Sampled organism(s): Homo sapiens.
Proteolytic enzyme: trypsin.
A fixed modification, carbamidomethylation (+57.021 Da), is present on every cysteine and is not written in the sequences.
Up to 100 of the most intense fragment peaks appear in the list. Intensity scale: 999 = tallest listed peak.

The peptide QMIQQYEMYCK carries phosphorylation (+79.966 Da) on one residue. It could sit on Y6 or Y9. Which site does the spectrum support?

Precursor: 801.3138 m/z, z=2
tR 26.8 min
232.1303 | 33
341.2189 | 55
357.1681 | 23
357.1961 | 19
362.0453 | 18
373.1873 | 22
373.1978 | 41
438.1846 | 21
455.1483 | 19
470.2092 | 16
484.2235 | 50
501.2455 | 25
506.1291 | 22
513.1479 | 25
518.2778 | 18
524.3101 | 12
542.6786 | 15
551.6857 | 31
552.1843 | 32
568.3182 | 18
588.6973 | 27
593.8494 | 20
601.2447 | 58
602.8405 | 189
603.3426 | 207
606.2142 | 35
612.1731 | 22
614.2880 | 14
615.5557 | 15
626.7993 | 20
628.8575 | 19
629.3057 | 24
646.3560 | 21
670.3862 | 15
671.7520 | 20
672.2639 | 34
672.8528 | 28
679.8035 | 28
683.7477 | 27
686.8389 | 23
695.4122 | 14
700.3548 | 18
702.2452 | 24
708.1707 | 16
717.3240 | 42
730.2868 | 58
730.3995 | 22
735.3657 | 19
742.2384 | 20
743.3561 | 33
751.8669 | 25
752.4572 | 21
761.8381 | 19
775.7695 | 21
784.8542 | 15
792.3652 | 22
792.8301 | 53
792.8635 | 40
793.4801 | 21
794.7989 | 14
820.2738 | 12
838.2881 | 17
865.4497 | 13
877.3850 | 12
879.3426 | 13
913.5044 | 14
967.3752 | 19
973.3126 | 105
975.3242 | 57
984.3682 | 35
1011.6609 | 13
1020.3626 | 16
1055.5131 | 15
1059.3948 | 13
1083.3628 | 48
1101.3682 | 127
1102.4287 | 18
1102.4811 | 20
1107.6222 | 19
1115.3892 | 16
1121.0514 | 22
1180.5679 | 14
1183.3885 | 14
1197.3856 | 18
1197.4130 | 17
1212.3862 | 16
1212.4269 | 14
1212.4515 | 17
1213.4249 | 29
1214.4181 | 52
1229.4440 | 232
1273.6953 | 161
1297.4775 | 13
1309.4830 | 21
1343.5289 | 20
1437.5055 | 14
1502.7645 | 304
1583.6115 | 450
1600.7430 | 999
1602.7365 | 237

The modification is on Y6: QMIQQY[Phospho]EMYCK. Localization to Y6 is in line with y3 at 470.2092, y4 at 601.2447 and y5 at 730.2868; localization to Y9 is not.

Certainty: 0.99
Identified fragments: 470.2092 (y3); 601.2447 (y4); 730.2868 (y5); 973.3126 (y6); 1101.3682 (y7); 1229.4440 (y8); 671.7520 (y9²⁺); 373.1873 (b3); 501.2455 (b4); 629.3057 (b5); 1083.3628 (y7-H2O); 542.6786 (y7-NH3²⁺); 1212.3862 (y8-NH3); 606.2142 (y8-H2O²⁺); 484.2235 (b4-NH3); 1115.3892 (b8-NH3); 1437.5055 (b10-H2O)